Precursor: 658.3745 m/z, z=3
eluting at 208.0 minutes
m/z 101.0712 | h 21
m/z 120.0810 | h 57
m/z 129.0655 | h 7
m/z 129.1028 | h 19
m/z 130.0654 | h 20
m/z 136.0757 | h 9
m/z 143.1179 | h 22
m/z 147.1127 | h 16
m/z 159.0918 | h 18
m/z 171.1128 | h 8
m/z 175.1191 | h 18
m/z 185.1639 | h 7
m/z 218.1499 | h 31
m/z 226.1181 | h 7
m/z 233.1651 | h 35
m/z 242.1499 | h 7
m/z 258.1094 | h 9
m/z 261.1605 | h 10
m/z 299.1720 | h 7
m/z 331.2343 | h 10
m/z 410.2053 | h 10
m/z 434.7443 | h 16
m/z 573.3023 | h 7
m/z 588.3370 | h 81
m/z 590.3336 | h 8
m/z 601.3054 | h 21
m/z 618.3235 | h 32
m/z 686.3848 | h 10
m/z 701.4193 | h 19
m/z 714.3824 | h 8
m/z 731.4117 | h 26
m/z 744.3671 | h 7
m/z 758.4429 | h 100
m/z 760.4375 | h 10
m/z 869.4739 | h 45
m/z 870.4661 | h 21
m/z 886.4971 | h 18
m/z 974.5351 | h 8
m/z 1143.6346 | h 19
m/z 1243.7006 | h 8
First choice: LFASNVLVSGLNGLGAEIAK
Confidence: 85%
Chemical formula: C89H149N23O27
Theoretical neutral mass: 1972.0993 Da
Precursor mass error: +1.2 ppm
Matched intensity: 57%
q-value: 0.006
Order not shown by the fragments: L1-F2, A3-N12, G15-E17
Annotation:
101.0712	GA-CO internal
120.0810	Imm-F
129.0655	GA internal
129.1028	y1-H2O
143.1179	GL-CO internal
147.1127	y1
171.1128	GL internal
218.1499	y2
233.1651	a2
242.1499	LGA internal
258.1094	GAE internal
261.1605	b2
299.1720	GLGA internal
331.2343	y3
588.3370	y6
701.4193	y7
758.4429	y8

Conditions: Peptides were generated by digestion with trypsin. The experiment used Q Exactive as its mass spectrometer.